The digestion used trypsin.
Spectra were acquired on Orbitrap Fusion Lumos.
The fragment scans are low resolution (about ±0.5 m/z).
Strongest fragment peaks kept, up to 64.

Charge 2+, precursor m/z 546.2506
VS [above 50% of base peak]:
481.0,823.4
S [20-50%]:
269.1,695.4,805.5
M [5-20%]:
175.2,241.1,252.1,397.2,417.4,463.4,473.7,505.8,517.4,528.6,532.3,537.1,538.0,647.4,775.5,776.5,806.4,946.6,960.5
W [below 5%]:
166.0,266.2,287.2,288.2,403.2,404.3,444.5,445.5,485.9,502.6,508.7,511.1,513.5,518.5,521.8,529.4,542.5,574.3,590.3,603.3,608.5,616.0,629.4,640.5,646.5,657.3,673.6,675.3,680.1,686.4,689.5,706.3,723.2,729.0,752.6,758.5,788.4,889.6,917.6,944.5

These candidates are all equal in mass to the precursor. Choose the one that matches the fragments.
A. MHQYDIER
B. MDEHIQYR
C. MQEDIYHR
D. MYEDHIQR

Candidate A: MHQYDIER. b and y ions with a match: 13 for A, 5 for B, 4 for C and 4 for D.

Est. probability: 99%
Peak identities: 175.2 -> y1, 241.1 -> a2, 269.1 -> b2, 287.2 -> y2-NH3, 397.2 -> b3, 417.4 -> y3, 481.0 -> y7^2, 537.1 -> parent-H2O^2, 657.3 -> b5-H2O, 675.3 -> b5, 695.4 -> y5, 788.4 -> b6, 805.5 -> y6-H2O, 823.4 -> y6, 960.5 -> y7